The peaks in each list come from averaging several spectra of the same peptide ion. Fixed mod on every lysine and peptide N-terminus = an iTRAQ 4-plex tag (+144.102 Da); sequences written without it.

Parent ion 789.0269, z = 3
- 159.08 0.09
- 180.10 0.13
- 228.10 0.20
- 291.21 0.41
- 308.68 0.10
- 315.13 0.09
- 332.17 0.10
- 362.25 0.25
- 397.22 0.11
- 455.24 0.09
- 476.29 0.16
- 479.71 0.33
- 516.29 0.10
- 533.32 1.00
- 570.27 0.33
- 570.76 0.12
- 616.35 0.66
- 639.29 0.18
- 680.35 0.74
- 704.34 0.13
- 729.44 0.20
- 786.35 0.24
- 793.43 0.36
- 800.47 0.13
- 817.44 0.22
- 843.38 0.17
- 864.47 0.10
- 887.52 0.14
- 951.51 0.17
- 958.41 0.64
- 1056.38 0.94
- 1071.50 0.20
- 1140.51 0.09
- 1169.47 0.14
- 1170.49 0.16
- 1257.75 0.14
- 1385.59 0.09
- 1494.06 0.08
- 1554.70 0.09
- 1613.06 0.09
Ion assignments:
291.21: y1
362.25: y2
476.29: y3
533.32: y4
680.35: y5
793.43: y6
397.22: y6^2+
864.47: y7
951.51: y8
455.24: b2
570.27: b3
1056.38: b7
1169.47: b8
516.29: y4-NH3
616.35: y5-CH4SO
332.17: y5-NH3^2+
729.44: y6-CH4SO
800.47: y7-CH4SO
887.52: y8-CH4SO
704.34: y13-NH3^2+
639.29: b4-H3PO4
786.35: b5-H3PO4
843.38: b6-H3PO4
958.41: b7-H3PO4
159.08: SA internal
1170.49: b8 M+1
Assignment: YFDS(+79.97)FGDLSSASAIM(+15.99)GNAK
Certainty: firm, 99%
Modified residues: phosphorylation on S4 and oxidation on M15; Chemical formula: C95[13C]6H154N23[15N]2O36PS; Cleavages seen: 12 of 18; Order taken from the database: Y1-F2, S4-D7, S9-A11

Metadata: Source species: Mus musculus. Fragmentation by HCD.